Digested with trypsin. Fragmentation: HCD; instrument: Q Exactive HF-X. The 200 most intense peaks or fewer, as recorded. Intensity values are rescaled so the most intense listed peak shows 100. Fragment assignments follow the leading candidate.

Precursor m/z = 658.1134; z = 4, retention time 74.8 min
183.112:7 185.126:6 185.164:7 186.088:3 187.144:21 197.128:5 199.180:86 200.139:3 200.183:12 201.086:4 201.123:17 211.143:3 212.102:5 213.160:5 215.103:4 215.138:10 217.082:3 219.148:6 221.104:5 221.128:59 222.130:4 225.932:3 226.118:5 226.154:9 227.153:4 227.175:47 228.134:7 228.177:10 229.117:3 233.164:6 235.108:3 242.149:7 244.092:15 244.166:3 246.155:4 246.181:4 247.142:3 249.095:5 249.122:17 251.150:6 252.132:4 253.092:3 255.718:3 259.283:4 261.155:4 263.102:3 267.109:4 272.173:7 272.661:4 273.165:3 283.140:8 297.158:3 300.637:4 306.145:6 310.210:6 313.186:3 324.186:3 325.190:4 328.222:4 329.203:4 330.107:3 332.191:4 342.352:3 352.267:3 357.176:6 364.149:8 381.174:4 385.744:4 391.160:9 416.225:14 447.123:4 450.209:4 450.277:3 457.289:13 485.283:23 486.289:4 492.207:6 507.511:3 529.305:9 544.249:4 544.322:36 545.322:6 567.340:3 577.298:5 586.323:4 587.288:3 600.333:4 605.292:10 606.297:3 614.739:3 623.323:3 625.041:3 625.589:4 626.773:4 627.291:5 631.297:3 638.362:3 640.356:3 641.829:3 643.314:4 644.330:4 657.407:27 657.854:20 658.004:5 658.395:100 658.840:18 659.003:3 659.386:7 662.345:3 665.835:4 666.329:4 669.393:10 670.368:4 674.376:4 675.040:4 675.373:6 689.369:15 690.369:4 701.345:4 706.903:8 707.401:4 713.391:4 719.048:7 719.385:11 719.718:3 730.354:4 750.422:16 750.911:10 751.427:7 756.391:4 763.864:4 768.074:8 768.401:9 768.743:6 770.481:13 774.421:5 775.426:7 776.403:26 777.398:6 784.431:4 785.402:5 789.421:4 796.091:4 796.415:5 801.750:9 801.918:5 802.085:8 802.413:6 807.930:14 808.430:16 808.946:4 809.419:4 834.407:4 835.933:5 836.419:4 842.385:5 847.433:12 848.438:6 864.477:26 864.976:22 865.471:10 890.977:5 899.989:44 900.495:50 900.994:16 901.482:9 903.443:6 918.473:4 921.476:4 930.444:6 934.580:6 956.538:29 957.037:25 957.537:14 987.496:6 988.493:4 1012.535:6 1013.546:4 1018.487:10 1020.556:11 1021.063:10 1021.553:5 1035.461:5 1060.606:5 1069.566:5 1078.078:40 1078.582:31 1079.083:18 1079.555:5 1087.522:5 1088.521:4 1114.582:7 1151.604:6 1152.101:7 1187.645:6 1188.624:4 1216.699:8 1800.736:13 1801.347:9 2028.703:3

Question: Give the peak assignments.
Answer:
  183.112 TV-H2O internal
  185.126 LA internal
  185.164 VL-CO internal
  187.144 LT-CO internal
  197.128 LT-H2O internal
  199.180 a2
  200.183 a2 isotope
  201.123 TV internal
  213.160 VL internal
  215.138 LT internal
  221.128 TF-CO internal
  222.130 TF-CO internal isotope
  226.154 PK internal
  227.175 b2
  228.177 b2 isotope
  229.117 LD internal
  235.108 FD-CO internal
  242.149 QL internal
  244.092 DQ internal
  249.122 TF internal
  263.102 FD internal
  272.661 y5^2+
  310.210 b3-H2O
  313.186 QLA internal
  328.222 b3
  329.203 y6^2+
  357.176 DQL internal
  364.149 TFD internal
  385.744 y7^2+
  391.160 FDQ internal
  457.289 y4
  492.207 TFDQ internal
  544.249 PKGCGT internal
  544.322 y5
  545.322 y5 isotope
  600.333 y18^3+
  701.345 b6-NH3
  706.903 y14^2+
  707.401 y14^2+ isotope
  713.391 b13-NH3^2+
  719.048 y21^3+
  719.385 y21^3+ isotope
  719.718 y21^3+ 2nd isotope
  750.422 b14^2+
  768.074 y22^3+
  768.401 y22^3+ isotope
  770.481 y7
  801.750 y23^3+
  801.918 b15^2+
  802.085 y23^3+ isotope
  802.413 y23^3+ 2nd isotope
  807.930 y16^2+
  808.430 y16^2+ isotope
  864.477 y17^2+
  864.976 y17^2+ isotope
  865.471 y17^2+ 2nd isotope
  890.977 y18-H2O^2+
  899.989 y18^2+
  900.495 y18^2+ isotope
  900.994 y18^2+ 2nd isotope
  921.476 b18-H2O^2+
  956.538 y19^2+
  957.037 y19^2+ isotope
  957.537 y19^2+ 2nd isotope
  1020.556 y20^2+
  1021.063 y20^2+ isotope
  1069.566 y21-NH3^2+
  1078.078 y21^2+
  1078.582 y21^2+ isotope
  1079.083 y21^2+ 2nd isotope
  1151.604 y22^2+
  1152.101 y22^2+ isotope
  1187.645 y12

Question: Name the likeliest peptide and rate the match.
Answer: ILTFDQLALDSPKGCGTVLLSGPRK
Posterior probability: 99%

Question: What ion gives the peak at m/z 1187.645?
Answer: m/z 1187.645 = y12; the last 12 residues (GCGTVLLSGPRK), charge 1+.

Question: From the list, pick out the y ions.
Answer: y4, y5, y6, y7, y12, y14, y16, y17, y18, y19, y20, y21, y22 and y23.